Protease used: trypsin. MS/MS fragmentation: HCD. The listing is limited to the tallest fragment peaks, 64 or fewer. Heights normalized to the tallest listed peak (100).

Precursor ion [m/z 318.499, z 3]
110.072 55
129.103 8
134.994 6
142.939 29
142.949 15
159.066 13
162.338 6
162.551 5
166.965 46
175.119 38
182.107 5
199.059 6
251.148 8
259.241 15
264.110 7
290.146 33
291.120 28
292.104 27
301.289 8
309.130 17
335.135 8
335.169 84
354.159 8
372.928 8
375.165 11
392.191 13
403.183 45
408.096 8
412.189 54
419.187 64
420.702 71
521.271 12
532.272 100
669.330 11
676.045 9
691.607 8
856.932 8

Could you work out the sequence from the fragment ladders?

Precursor at m/z 318.499 and 3+, hence neutral mass 952.475 Da.

Series: y; read from: C-terminus; start: water plus a proton (19.018):
y1 175.119: +156.101 = R
y2 290.146: +115.027 = D
y3 419.187: +129.041 = E
y4 532.272: +113.085 = L/I
y5 669.330: +137.058 = H
End of the y ladder to MH+: 284.15 = a gap consistent with Q + R

Together the steps give [284.15]HLEDR, with each open stretch written as its mass. L is written for L/I.

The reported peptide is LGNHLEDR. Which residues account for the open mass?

284.15 = LGN (calculated 284.148)
Calculated mass 952.473 Da; observed 952.475 Da.

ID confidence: very high, 99%
Explained peaks: 175.119 y1 | 290.146 y2 | 419.187 y3 | 532.272 y4 | 669.330 y5 | 335.169 y5++ | 392.191 y6++ | 420.702 y7++ | 412.189 y7-NH3++ | 251.148 internal HL | 309.130 internal GNH | 110.072 imm(H)